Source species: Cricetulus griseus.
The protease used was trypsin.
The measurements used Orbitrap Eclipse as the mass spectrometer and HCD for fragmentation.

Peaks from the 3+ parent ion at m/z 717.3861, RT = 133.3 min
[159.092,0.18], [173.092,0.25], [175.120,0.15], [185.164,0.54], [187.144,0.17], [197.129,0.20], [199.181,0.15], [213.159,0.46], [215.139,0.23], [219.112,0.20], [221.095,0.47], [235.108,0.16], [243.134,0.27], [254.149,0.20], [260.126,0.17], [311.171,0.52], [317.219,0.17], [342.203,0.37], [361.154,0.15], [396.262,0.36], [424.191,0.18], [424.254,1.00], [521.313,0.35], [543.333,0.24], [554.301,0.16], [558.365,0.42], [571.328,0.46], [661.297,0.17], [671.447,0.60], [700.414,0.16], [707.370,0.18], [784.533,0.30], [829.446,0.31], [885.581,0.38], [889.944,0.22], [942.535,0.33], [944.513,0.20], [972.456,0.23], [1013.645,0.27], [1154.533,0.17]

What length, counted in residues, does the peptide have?
Length: 19 residues.

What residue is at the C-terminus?
K, lysine.

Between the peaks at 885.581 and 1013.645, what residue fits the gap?
Measured gap 128.064 versus residue mass 128.059: a match to glutamine (Q).

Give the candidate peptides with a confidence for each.
TASLC(+57.02)QLESFQTLLIQAVK - 0.99

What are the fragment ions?
ion	m/z
y6	671.45
y5	558.37
y8	885.58
y7	784.53
y9	1013.65
b2	173.09
b9-H2O	972.46
b3	260.13
y3	317.22
b6	661.30
internal SLC(+57.02)	361.15

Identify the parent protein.
Tumor protein p63-regulated gene 1-like protein isoform X2 (Tprg1l, A0A3L7I9N6), residues 197 to 215.

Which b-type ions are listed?
b2, b3 and b6.

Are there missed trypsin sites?
No missed cleavages.